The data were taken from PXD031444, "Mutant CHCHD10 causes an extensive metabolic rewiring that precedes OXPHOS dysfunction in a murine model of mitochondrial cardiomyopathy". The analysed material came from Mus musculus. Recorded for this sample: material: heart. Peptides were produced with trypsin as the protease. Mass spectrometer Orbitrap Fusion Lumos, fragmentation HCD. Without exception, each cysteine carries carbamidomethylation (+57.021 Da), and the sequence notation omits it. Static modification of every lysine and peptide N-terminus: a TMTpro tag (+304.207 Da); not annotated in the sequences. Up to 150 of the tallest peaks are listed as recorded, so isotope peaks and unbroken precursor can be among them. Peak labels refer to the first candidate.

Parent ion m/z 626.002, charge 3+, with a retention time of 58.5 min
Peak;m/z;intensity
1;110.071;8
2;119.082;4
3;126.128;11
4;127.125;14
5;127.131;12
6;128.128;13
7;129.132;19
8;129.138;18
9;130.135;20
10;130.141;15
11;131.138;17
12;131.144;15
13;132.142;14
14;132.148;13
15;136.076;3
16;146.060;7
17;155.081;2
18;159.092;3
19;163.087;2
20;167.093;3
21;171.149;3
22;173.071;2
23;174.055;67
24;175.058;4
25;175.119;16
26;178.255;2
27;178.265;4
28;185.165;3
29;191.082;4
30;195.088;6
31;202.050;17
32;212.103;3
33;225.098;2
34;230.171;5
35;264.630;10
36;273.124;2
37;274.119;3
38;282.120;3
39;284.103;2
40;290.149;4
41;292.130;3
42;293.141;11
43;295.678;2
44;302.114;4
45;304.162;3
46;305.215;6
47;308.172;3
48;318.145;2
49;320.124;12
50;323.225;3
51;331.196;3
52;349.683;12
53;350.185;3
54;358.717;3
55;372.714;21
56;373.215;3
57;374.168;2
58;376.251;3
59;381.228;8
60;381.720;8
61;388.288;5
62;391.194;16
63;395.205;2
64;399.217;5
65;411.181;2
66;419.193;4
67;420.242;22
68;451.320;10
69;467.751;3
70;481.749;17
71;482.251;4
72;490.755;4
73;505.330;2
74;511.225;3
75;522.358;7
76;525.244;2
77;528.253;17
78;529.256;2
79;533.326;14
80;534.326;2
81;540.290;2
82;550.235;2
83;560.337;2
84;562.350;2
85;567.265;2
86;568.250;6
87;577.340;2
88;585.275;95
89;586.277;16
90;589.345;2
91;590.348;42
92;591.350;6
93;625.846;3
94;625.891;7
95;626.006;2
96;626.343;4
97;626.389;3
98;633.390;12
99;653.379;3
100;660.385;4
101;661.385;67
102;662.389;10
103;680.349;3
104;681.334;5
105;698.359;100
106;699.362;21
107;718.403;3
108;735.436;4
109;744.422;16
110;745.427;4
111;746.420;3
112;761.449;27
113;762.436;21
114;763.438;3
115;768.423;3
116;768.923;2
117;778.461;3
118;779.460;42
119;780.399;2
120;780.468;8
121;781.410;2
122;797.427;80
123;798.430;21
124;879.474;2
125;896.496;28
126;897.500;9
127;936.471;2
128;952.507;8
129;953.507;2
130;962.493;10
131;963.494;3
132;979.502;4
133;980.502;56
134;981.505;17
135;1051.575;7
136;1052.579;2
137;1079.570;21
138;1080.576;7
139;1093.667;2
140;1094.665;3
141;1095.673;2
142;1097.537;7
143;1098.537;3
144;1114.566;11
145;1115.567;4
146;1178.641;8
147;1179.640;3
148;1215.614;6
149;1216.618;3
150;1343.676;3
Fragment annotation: 175.12 [y1+ +R], 304.16 [y2+ +E], 391.19 [y3+ +S], 528.25 [y4+ +H], 264.63 [y4++], 585.28 [y5+ +G], 293.14 [y5++], 698.36 [y6+ +L], 349.68 [y6++], 797.43 [y7+ +V], 399.22 [y7++], 896.50 [y8+ +V], 1114.57 [y9+ +W[+31.9898]], 1215.61 [y10+ +T], 1343.68 [y12+ +GA], 420.24 [b1+ +D], 533.33 [b2+ +L], 590.35 [b3+ +G], 661.39 [b4+ +A], 762.44 [b5+ +T], 980.50 [b6+ +W[+31.9898]], 1079.57 [b7+ +V], 1178.64 [b8+ +V], 374.17 [y3-NH3+], 511.23 [y4-NH3+], 567.27 [y5-H2O+], 568.25 [y5-NH3+], 680.35 [y6-H2O+], 681.33 [y6-NH3+], 780.40 [y7-NH3+], 879.47 [y8-NH3+], 1097.54 [y9-NH3+], 744.42 [b5-H2O+], 962.49 [b6-H2O+], 505.33 [a2+], 562.35 [a3+], 633.39 [a4+], 952.51 [a6+], 1051.58 [a7+], 626.01 [parent+++], 167.09 [int(GH-CO)], 195.09 [int(GH)], 225.10 [int(HS)], 282.12 [int(GHS)], 290.15 [int(W[+31.9898]V-CO)], 292.13 [int(TW[+31.9898]-CO)], 302.11 [int(TW[+31.9898]-H2O)], 308.17 [int(LGH)], 318.15 [int(W[+31.9898]V)], 320.12 [int(TW[+31.9898])], 395.21 [int(LGHS)], 419.19 [int(TW[+31.9898]V)], 110.07 [Imm-H], 159.09 [Imm-W], 305.22 [whole tag], 126.13 [reporter], 127.13 [reporter], 127.13 [reporter], 128.13 [reporter], 129.13 [reporter], 129.14 [reporter], 130.14 [reporter], 130.14 [reporter], 131.14 [reporter], 131.14 [reporter], 132.14 [reporter], 132.15 [reporter], 350.19 [y6++ 13C], 529.26 [y4+ 13C], 534.33 [b2+ 13C], 586.28 [y5+ 13C], 591.35 [b3+ 13C], 626.34 [parent+++ 13C], 662.39 [b4+ 13C], 699.36 [y6+ 13C], 745.43 [b5-H2O+ 13C], 763.44 [b5+ 13C], 798.43 [y7+ 13C], 897.50 [y8+ 13C], 953.51 [a6+ 13C], 963.49 [b6-H2O+ 13C], 981.51 [b6+ 13C], 1052.58 [a7+ 13C], 1080.58 [b7+ 13C], 1098.54 [y9-NH3+ 13C], 1115.57 [y9+ 13C], 1179.64 [b8+ 13C], 1216.62 [y10+ 13C]
Best match: DLGATW[+31.9898]VVLGHSER
Match probability: 90%
Molecular formula: C76[13C]7H131N21[15N]2O26
Monoisotopic mass: 1874.9811 Da
Share of listed intensity explained: 75%
Bonds covered: 13 of 13
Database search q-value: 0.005
From protein: Triosephosphate isomerase (Tpi1, P17751)
Location: 86-99